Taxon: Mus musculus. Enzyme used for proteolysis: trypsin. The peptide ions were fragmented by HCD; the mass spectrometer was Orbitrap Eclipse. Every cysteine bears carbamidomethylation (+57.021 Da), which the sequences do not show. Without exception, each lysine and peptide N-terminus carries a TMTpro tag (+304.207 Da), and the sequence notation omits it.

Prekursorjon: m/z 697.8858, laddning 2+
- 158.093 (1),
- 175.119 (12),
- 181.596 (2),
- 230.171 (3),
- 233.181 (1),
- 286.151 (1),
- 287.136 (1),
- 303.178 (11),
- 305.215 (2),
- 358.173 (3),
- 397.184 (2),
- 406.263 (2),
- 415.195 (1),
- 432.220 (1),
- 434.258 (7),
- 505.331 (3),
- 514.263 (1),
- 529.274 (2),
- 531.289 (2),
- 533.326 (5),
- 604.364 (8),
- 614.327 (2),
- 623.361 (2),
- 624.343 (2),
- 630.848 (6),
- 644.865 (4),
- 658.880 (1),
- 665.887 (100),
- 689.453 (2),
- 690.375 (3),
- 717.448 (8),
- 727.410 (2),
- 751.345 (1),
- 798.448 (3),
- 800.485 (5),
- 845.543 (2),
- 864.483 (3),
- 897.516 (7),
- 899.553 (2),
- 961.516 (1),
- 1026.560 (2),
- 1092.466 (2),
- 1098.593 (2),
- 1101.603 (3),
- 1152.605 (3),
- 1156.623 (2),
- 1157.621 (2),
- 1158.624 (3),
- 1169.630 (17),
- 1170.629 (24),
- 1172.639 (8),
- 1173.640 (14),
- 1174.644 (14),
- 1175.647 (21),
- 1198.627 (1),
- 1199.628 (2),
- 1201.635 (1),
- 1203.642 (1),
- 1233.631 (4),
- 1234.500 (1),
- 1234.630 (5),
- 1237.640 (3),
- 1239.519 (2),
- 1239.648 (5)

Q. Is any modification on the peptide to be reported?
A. Yes, oxidation on M5.

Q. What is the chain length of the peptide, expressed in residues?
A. 9 residues long.

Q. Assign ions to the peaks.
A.
m/z 158.093: y1-NH3+
m/z 175.119: y1+
m/z 286.151: y2-H2O+
m/z 287.136: y2-NH3+
m/z 305.215: cleaved tag
m/z 406.263: a1+
m/z 415.195: y3-NH3+
m/z 432.220: y3+
m/z 434.258: b1+
m/z 505.331: a2+
m/z 514.263: y4-NH3+
m/z 531.289: y4+
m/z 533.326: b2+
m/z 604.364: b3+
m/z 614.327: y5-CH4SO+
m/z 665.887: precursor-CH4SO++
m/z 689.453: a4+
m/z 717.448: b4+
m/z 727.410: y6-CH4SO+
m/z 798.448: y7-CH4SO+
m/z 800.485: b5-CH4SO+
m/z 864.483: b5+
m/z 897.516: y8-CH4SO+
m/z 899.553: b6-CH4SO+
m/z 961.516: y8+

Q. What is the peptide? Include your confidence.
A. EVALM[+15.9949]VQER - secure

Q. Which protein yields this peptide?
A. Alpha-aminoadipic semialdehyde dehydrogenase (Aldh7a1, Q9DBF1), residues 281 to 289.

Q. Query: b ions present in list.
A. b1, b2, b3, b4 and b5.

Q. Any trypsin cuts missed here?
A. No missed sites.